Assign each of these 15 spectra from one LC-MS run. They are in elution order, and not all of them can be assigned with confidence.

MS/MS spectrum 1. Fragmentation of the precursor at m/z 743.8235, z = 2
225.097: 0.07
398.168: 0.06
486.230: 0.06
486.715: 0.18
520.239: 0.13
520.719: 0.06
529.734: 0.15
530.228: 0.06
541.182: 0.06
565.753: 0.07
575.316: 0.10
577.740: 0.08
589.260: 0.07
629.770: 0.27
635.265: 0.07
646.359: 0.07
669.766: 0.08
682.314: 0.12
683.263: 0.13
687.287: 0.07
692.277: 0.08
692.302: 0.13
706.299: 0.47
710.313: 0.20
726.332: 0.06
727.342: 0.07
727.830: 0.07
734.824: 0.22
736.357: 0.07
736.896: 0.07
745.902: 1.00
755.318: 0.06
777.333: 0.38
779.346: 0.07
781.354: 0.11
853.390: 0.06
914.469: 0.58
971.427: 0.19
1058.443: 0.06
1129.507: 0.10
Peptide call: LDEASH(cam)AADESER [0.90]
Calculated mass: 1485.6332 Da
Error: -0.5 ppm
Explained intensity: 45%
Measured neutral mass: 1485.632 Da
Order taken from the database: E10-R13
Assignments: [(706.299, "y_6"), (777.333, "y_7"), (629.770, "y_11++"), (734.824, "precursor-H2O++"), (710.313, "b_6"), (971.427, "y_8"), (529.734, "y_9++"), (692.302, "b_6-H2O"), (520.239, "y_4"), (682.314, "a_6"), (781.354, "b_7"), (1129.507, "y_10"), (635.265, "y_5"), (687.287, "y_12++"), (520.719, "y_9-H2O++"), (1058.443, "y_9")]

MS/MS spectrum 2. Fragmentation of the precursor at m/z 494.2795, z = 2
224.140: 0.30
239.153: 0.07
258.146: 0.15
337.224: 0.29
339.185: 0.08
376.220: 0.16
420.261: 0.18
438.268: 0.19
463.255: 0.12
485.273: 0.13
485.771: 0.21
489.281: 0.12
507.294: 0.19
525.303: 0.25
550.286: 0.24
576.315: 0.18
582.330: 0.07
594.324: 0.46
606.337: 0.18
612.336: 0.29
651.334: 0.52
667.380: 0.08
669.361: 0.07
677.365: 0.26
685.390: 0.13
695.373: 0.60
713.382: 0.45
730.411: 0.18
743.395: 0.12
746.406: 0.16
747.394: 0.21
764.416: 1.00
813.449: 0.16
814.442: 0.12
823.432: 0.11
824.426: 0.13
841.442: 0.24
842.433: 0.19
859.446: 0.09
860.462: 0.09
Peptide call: no reliable match
Measured neutral mass: 986.544 Da

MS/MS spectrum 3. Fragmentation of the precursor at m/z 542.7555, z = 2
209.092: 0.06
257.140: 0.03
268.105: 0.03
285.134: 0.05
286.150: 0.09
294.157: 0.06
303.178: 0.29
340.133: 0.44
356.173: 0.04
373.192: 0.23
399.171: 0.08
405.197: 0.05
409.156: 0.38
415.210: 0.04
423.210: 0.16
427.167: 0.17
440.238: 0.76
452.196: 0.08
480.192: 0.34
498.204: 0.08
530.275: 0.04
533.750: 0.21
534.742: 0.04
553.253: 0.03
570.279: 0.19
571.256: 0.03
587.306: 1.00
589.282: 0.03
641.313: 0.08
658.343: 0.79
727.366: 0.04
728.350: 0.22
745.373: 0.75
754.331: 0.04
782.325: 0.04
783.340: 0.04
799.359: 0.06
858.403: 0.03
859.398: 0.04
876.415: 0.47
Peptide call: ERD(-h2o)DFHQR [0.40]; or ERDD(-h2o)FHQR [0.40]; or E(-h2o)RDDFHQR [0.10]
The peaks do not settle the modification site.
Measured neutral mass: 1083.496 Da
Assignments, taking the likeliest candidate: [(587.306, "y_4"), (440.238, "y_3"), (303.178, "y_2"), (533.750, "precursor-H2O++"), (570.279, "y_4-NH3"), (423.210, "y_3-NH3"), (286.150, "b_2"), (294.157, "y_4++"), (799.359, "y_6"), (285.134, "FH internal"), (754.331, "a_6"), (782.325, "b_6"), (257.140, "FH-CO internal")]

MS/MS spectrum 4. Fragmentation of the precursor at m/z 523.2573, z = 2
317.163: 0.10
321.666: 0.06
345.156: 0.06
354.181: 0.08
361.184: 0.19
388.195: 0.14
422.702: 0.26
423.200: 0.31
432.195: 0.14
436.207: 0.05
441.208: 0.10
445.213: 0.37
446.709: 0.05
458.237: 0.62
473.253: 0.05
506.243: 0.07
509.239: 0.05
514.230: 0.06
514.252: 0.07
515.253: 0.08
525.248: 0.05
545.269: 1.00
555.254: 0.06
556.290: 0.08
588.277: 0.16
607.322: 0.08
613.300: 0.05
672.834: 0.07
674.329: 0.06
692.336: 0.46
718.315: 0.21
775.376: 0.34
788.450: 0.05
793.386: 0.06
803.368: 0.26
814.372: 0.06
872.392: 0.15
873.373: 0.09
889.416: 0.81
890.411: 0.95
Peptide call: GVNT(-h2o)FSPEGR [0.90]
Calculated mass: 1044.4989 Da
Error: +1.1 ppm
Explained intensity: 59%
Measured neutral mass: 1044.500 Da
Order taken from the database: G1-V2, G9-R10
Assignments: [(545.269, "y_5"), (889.416, "y_8"), (458.237, "y_4"), (692.336, "y_6"), (445.213, "y_8++"), (775.376, "y_7"), (361.184, "y_3"), (588.277, "b_6"), (872.392, "y_8-NH3"), (388.195, "y_7++"), (441.208, "y_4-NH3"), (354.181, "b_4"), (514.252, "precursor-H2O++"), (814.372, "b_8"), (674.329, "y_6-H2O"), (345.156, "NT(-h2o)F internal"), (436.207, "y_8-H2O++")]

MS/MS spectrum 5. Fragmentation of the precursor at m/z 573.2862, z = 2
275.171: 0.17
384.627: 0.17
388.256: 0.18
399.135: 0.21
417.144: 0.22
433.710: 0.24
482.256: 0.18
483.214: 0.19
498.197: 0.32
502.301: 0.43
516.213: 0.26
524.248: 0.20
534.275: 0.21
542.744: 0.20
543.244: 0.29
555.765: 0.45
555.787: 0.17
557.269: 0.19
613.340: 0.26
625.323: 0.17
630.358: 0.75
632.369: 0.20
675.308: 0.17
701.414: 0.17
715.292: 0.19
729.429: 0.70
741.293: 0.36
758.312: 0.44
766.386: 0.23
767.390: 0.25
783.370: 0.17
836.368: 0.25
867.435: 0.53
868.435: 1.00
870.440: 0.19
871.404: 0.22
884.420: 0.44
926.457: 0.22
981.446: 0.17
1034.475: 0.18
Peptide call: DMT(-h2o)SVQNLQK [0.40]; or DMTS(-h2o)VQNLQK [0.30]; or D(-h2o)MTSVQNLQK [0.20]
The peaks do not settle the modification site.
Measured neutral mass: 1144.558 Da
Assignments, taking the likeliest candidate: [(630.358, "y_5"), (729.429, "y_6"), (758.312, "b_7"), (502.301, "y_4"), (741.293, "b_7-NH3"), (498.197, "b_5-H2O"), (516.213, "b_5"), (613.340, "y_5-NH3"), (417.144, "b_4"), (871.404, "b_8"), (399.135, "b_4-H2O"), (388.256, "y_3"), (275.171, "y_2"), (981.446, "b_9-H2O")]

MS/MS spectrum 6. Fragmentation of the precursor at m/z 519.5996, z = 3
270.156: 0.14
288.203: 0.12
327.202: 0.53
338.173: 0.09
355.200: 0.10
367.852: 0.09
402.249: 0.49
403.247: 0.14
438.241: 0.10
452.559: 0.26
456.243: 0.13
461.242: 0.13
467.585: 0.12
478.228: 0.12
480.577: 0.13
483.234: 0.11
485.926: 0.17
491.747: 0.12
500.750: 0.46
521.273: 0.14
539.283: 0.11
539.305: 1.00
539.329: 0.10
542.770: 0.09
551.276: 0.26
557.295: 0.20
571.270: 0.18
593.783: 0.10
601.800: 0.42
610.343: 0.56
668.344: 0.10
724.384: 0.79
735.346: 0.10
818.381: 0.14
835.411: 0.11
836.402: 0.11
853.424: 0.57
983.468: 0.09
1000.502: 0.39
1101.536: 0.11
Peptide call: T(-h2o)GTITTFENAHNLR [0.45]; or TGT(-h2o)ITTFENAHNLR [0.40]
The peaks do not settle the modification site.
Measured neutral mass: 1555.777 Da
Assignments, taking the likeliest candidate: [(539.305, "y_4"), (724.384, "y_6"), (853.424, "y_7"), (610.343, "y_5"), (327.202, "a_4"), (402.249, "y_3"), (500.750, "y_8++"), (601.800, "y_10++"), (1000.502, "y_8"), (551.276, "y_9++"), (557.295, "b_6"), (270.156, "y_4++"), (456.243, "b_5"), (491.747, "y_8-H2O++"), (288.203, "y_2"), (539.283, "b_6-H2O"), (1101.536, "y_9"), (836.402, "y_7-NH3"), (835.411, "y_7-H2O"), (355.200, "b_4"), (438.241, "b_5-H2O"), (542.770, "y_9-NH3++"), (983.468, "y_8-NH3")]

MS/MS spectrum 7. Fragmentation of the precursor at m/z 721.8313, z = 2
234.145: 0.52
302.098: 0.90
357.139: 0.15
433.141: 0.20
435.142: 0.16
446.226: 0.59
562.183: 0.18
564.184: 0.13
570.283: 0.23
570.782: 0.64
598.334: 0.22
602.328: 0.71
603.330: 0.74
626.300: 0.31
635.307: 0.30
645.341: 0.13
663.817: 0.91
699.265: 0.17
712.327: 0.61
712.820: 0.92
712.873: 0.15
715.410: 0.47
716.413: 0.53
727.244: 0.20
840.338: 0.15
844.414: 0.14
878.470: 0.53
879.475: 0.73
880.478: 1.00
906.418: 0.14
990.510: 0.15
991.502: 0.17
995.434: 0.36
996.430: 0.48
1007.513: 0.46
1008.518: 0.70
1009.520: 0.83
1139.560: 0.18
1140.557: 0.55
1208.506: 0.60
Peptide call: NGEM(ox)DYLRPDSK isolated at M+2 [0.50]; or N(deam)GEM(ox)DYLRPDSK isolated at M+1 [0.50]
Deamidation and a 13C precursor both add about 1 Da.
Measured neutral mass: 1441.648 Da (M+2 peak)
Assignments, taking the likeliest candidate: [(880.478, "y_7 iso2"), (603.330, "y_5 iso1"), (879.475, "y_7 iso1"), (602.328, "y_5"), (570.782, "y_9++"), (446.226, "y_4"), (1140.557, "y_9"), (716.413, "y_6 iso1"), (878.470, "y_7"), (234.145, "y_2"), (996.430, "b_8 iso1"), (715.410, "y_6"), (995.434, "b_8")]

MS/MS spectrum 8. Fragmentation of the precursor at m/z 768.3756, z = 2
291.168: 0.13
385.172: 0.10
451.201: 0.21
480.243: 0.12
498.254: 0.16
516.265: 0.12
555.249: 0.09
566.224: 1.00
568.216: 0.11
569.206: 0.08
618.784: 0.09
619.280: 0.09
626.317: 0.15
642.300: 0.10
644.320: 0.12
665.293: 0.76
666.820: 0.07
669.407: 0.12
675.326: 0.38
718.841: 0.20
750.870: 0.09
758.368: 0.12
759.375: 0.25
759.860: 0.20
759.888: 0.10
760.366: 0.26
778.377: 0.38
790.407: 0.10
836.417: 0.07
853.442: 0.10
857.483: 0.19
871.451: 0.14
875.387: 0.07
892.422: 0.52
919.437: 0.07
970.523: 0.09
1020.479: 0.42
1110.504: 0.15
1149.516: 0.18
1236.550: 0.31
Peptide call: VSLSEQNLVDC(cam)SGK [0.99]
Calculated mass: 1534.7297 Da
Error: +4.5 ppm
Explained intensity: 81%
Measured neutral mass: 1534.737 Da
Order taken from the database: S12-K14
Assignments: [(566.224, "y_5"), (665.293, "y_6"), (892.422, "y_8"), (1020.479, "y_9"), (675.326, "y_12++"), (778.377, "y_7"), (1236.550, "y_11"), (760.366, "y_7-H2O"), (759.375, "precursor-H2O++"), (451.201, "y_4"), (759.860, "precursor-NH3++"), (718.841, "y_13++"), (1149.516, "y_10"), (498.254, "b_5-H2O"), (626.317, "b_6-H2O"), (871.451, "b_8"), (291.168, "y_3"), (644.320, "b_6"), (516.265, "b_5"), (758.368, "b_7"), (853.442, "b_8-H2O"), (970.523, "b_9"), (619.280, "y_11++ iso1"), (618.784, "y_11++"), (666.820, "y_12-NH3++"), (875.387, "y_8-NH3")]

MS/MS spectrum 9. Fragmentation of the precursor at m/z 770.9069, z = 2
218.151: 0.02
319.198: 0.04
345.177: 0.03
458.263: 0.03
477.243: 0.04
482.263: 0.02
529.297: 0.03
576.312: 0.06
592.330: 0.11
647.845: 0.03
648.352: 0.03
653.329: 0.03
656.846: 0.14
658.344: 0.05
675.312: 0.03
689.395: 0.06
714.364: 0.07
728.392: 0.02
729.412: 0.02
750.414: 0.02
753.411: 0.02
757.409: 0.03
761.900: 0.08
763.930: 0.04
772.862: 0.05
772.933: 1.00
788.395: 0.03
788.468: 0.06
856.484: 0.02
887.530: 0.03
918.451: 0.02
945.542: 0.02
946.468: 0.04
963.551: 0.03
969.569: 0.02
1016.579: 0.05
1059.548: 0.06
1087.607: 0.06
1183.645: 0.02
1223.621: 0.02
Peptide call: LDEHT(-h2o)PLTGLYTAK [0.85]
Calculated mass: 1539.7933 Da
Error: +3.9 ppm
Explained intensity: 32%
Measured neutral mass: 1539.799 Da
Order taken from the database: H4-T5, T8-G9, A13-K14
Assignments: [(656.846, "y_12++"), (592.330, "y_11++"), (761.900, "precursor-H2O++"), (714.364, "y_13++"), (1059.548, "b_10"), (946.468, "b_9"), (319.198, "y_3"), (653.329, "b_12-H2O++"), (648.352, "y_12-H2O++ iso1"), (647.845, "y_12-H2O++"), (963.551, "y_9"), (788.395, "b_7"), (675.312, "b_6"), (482.263, "y_4"), (945.542, "y_9-H2O"), (753.411, "y_7"), (1183.645, "y_11"), (218.151, "y_2")]

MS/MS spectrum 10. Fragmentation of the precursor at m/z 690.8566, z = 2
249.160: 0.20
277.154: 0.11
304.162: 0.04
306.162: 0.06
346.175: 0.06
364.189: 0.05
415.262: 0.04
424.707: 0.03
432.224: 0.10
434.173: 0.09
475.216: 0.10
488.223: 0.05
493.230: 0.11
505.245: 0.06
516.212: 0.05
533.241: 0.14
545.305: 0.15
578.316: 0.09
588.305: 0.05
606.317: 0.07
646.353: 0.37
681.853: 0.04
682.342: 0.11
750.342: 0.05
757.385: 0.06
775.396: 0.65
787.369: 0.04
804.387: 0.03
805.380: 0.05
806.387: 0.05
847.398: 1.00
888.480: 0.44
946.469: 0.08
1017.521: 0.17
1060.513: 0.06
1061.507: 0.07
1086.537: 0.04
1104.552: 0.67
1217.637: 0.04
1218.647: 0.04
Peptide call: unknown
Measured neutral mass: 1379.699 Da

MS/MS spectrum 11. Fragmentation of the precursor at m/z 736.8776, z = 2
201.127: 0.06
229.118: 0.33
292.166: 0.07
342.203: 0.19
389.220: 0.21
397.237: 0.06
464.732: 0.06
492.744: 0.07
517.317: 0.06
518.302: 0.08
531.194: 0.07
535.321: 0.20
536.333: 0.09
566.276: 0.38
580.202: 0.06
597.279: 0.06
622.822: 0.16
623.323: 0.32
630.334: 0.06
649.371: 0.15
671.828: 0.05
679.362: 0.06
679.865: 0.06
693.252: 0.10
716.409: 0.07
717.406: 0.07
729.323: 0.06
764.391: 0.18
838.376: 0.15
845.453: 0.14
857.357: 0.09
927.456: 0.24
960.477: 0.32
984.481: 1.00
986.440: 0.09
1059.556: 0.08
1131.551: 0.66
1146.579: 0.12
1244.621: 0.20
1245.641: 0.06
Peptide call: unknown
Measured neutral mass: 1471.741 Da

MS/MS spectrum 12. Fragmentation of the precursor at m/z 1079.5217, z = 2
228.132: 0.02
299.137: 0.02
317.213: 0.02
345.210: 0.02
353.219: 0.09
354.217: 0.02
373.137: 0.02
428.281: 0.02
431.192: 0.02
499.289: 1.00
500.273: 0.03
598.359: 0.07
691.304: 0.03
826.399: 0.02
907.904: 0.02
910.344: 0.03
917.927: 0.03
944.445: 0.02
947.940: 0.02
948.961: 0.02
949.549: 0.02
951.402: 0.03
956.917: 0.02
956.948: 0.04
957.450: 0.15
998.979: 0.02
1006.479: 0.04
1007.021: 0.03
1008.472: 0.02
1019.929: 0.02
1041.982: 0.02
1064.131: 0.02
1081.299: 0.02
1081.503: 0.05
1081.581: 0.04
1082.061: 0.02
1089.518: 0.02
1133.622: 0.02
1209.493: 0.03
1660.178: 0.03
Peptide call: ENTEGEYSGIEHTIVPGVVQ [0.85]
Calculated mass: 2157.0226 Da
Error: +2.9 ppm
Explained intensity: 64%
Measured neutral mass: 2157.029 Da
Order taken from the database: E1-S8, G9-E11, H12-I14, P16-G17
Assignments: [(499.289, "y_5"), (353.219, "VPGV internal"), (598.359, "y_6"), (956.948, "b_18++"), (1006.479, "b_19++"), (910.344, "b_8"), (1209.493, "b_11"), (949.549, "y_9"), (947.940, "b_18-H2O++"), (948.961, "y_18-H2O++"), (345.210, "y_3"), (228.132, "y_2-H2O")]

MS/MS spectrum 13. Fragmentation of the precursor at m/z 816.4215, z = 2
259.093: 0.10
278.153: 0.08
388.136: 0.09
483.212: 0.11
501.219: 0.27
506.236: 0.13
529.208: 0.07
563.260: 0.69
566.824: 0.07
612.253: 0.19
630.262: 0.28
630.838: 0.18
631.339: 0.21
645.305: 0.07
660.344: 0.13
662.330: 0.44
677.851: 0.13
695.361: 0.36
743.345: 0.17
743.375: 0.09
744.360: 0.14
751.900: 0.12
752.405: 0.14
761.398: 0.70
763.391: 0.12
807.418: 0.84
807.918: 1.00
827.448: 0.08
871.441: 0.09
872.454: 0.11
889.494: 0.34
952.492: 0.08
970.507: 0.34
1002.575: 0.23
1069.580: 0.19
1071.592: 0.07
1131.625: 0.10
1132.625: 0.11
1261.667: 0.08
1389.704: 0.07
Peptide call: ELEEELKVVGNNMK [0.99]
Calculated mass: 1630.8236 Da
Error: +3.0 ppm
Explained intensity: 90%
Measured neutral mass: 1630.828 Da
Order taken from the database: none
Assignments: [(807.918, "precursor-H2O++ iso1"), (807.418, "precursor-H2O++"), (761.398, "y_7"), (563.260, "y_5"), (662.330, "y_6"), (695.361, "y_12++"), (889.494, "y_8"), (970.507, "b_8"), (630.262, "b_5"), (501.219, "b_4"), (1002.575, "y_9"), (631.339, "y_11++ iso1"), (612.253, "b_5-H2O"), (1069.580, "b_9"), (630.838, "y_11++"), (743.345, "b_6"), (752.405, "y_13++ iso1"), (506.236, "y_4"), (677.851, "b_12++"), (751.900, "y_13++"), (1132.625, "y_10 iso1"), (483.212, "b_4-H2O"), (259.093, "EE internal"), (1131.625, "y_10"), (743.375, "b_13++"), (388.136, "EEE internal"), (871.441, "b_7"), (278.153, "y_2"), (952.492, "b_8-H2O"), (645.305, "y_6-NH3"), (1389.704, "y_12")]

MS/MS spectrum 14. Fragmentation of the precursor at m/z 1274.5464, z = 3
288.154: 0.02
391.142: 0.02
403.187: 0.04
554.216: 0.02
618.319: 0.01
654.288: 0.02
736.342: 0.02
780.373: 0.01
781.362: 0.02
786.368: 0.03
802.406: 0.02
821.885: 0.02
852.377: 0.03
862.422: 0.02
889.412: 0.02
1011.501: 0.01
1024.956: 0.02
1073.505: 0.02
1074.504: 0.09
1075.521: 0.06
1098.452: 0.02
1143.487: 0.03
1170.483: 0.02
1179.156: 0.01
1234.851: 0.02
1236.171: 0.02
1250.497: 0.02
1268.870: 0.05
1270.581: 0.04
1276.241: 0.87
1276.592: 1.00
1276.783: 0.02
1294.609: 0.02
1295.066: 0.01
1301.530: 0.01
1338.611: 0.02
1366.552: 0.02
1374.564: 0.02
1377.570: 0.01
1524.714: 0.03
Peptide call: SHEEAVQAGSYC(cam)AFEC(cam)IQQSGC(cam)TFPDKPSFDPAT [0.90]
Calculated mass: 3820.6080 Da
Error: +2.5 ppm
Explained intensity: 13%
Protein: Adenosine kinase (B2ZF68)
Location: 325-358
Measured neutral mass: 3820.617 Da
Order taken from the database: S1-A5, V6-A8, G9-Q19, S20-G21, T23-F24, P25-D26, K27-F30, P32-T34
Assignments: [(1074.504, "y_10"), (1268.870, "precursor-NH3+++"), (403.187, "y_4"), (852.377, "b_8"), (862.422, "y_8"), (288.154, "y_3"), (1374.564, "b_24++"), (554.216, "b_5"), (1098.452, "b_19++"), (1250.497, "b_22++"), (1170.483, "b_21++"), (1301.530, "b_12-H2O")]

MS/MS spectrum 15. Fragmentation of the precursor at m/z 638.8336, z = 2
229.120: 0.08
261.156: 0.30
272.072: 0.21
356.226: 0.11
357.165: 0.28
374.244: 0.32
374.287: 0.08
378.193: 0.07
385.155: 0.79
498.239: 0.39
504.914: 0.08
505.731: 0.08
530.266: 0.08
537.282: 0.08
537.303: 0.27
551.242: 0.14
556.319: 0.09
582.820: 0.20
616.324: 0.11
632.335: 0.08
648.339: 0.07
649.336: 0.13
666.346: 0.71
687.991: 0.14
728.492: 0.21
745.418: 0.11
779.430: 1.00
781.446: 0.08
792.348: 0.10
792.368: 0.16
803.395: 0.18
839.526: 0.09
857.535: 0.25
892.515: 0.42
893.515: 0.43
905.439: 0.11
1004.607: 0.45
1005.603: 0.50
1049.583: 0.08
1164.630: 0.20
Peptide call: C(cam)Q(-nh3)ILLEYLNK [0.90]
Calculated mass: 1275.6533 Da
Error: -0.5 ppm
Explained intensity: 58%
Measured neutral mass: 1275.653 Da
Order taken from the database: C1-Q2, N9-K10
Assignments: [(779.430, "y_6"), (385.155, "b_3"), (666.346, "y_5"), (1005.603, "y_8"), (893.515, "y_7 iso1"), (892.515, "y_7"), (498.239, "b_4"), (374.244, "y_3"), (261.156, "y_2"), (537.303, "y_4"), (272.072, "b_2"), (648.339, "y_5-H2O")]

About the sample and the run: The sample was obtained from Adineta vaga. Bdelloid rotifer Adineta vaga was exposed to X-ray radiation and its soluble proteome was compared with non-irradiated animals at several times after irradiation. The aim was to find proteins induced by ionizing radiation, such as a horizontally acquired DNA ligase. The enzyme used for digestion was trypsin. The instrument used was timsTOF Pro.